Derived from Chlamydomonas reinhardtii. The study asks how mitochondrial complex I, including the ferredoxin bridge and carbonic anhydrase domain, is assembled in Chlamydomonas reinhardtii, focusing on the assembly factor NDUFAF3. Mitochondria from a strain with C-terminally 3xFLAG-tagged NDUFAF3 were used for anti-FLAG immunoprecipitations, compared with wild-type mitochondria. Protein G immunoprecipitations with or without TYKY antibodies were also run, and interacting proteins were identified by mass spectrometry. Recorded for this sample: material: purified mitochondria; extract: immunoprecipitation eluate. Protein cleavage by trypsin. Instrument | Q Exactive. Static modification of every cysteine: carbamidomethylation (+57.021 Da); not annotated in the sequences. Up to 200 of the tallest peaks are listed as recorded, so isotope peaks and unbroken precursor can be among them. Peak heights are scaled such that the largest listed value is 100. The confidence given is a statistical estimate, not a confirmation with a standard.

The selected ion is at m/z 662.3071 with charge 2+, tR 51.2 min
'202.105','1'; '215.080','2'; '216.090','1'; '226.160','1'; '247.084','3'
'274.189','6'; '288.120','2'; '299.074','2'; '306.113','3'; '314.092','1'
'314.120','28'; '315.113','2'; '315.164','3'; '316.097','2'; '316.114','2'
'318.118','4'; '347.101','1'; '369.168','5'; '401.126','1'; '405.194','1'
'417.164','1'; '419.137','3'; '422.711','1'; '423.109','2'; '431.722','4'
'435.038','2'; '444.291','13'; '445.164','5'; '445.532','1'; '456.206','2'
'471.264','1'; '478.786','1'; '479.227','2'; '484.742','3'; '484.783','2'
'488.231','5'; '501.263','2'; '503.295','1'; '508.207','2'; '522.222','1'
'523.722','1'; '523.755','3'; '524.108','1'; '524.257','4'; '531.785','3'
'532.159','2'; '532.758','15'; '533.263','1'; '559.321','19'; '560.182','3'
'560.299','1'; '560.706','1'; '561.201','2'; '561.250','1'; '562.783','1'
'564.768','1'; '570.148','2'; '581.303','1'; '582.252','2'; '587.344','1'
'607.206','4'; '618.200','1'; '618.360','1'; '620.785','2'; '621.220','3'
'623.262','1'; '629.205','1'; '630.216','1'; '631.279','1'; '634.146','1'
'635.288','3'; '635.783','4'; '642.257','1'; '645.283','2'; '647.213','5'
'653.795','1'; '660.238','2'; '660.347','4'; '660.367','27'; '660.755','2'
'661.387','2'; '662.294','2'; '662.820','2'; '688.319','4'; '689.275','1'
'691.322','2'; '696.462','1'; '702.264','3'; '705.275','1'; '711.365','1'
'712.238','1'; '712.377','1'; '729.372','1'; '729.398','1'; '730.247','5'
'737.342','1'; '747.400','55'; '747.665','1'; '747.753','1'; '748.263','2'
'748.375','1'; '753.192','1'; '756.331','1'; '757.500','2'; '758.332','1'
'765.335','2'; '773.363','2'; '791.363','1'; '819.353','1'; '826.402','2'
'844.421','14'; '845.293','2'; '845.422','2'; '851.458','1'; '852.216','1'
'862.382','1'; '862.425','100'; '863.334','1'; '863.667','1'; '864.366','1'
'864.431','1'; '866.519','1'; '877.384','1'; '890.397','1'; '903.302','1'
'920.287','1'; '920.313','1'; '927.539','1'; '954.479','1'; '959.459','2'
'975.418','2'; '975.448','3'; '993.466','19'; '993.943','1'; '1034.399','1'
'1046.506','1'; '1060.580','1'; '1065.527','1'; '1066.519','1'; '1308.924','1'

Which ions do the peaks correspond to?
274.19 = y2 | 422.71 = y8-H2O^2 | 431.72 = y8^2 | 444.29 = y4 | 488.23 = y9-H2O^2 | 523.76 = y10-H2O^2 | 532.76 = y10^2 | 533.26 = y10^2+i | 559.32 = y5 | 653.80 = p-NH3^2 | 660.37 = y6 | 729.40 = y7-H2O | 747.40 = y7 | 844.42 = y8-H2O | 845.42 = y8-H2O+i | 862.43 = y8 | 975.45 = y9-H2O | 993.47 = y9 | 1046.51 = y10-H2O

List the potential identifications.
CVAMDSTDGLVR (99%)

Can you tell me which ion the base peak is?
That's y8 at m/z 862.425, in other words the last 8 residues (DSTDGLVR), charge 1+.

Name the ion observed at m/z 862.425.
Peak m/z 862.425 -> y8: the last 8 residues (DSTDGLVR), charge 1+.

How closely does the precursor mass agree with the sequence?
We calculate m/z 662.3052, so the error is +2.9 ppm.